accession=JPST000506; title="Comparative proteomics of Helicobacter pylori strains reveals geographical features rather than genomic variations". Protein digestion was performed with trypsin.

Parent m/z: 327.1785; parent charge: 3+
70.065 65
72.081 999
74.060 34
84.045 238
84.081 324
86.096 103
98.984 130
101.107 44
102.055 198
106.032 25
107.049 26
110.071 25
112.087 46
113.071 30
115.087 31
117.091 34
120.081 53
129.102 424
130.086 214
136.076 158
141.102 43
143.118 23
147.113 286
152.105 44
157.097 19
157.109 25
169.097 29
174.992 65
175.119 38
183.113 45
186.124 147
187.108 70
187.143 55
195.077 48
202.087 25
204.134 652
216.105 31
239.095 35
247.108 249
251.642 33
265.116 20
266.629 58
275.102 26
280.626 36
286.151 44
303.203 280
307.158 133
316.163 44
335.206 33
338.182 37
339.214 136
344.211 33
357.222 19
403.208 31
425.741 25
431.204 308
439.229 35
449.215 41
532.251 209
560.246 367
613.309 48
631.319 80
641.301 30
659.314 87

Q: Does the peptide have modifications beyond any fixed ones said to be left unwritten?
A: Nope.

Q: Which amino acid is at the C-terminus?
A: The residue is lysine (K).

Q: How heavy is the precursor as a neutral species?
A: 978.514 Da, where the mass equals 3 times (m/z − 1.00728).

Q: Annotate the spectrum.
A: 72.081 -> imm. V, 74.060 -> y1²⁺, 84.045 -> imm. E-H2O, 84.081 -> imm. K-NH3, 101.107 -> imm. K, 102.055 -> a1, 112.087 -> imm. R-NH3, 129.102 -> y1-H2O, 130.086 -> y1-NH3, 136.076 -> imm. Y, 147.113 -> y1, 152.105 -> y3²⁺, 157.097 -> internal VG, 186.124 -> y2-H2O, 187.108 -> y2-NH3, 204.134 -> y2, 216.105 -> b3-H2O²⁺, 265.116 -> a2, 275.102 -> b2-H2O, 280.626 -> b4-H2O²⁺, 286.151 -> internal RE, 303.203 -> y3, 335.206 -> y6-H2O²⁺, 344.211 -> y6²⁺, 425.741 -> y7²⁺, 431.204 -> b3-H2O, 449.215 -> b3, 560.246 -> b4-H2O, 659.314 -> b5-H2O

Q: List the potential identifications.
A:
1) EYREVVGK	0.99

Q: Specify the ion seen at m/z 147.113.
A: The ion y1 accounts for m/z 147.113: the last residue (K), charge 1+.

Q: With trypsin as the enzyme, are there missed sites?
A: Missed after R3; count 1.

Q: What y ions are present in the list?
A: y1, y2, y3, y6 and y7.

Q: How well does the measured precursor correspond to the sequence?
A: Error in ppm: +0.2 (calculated m/z 327.1784).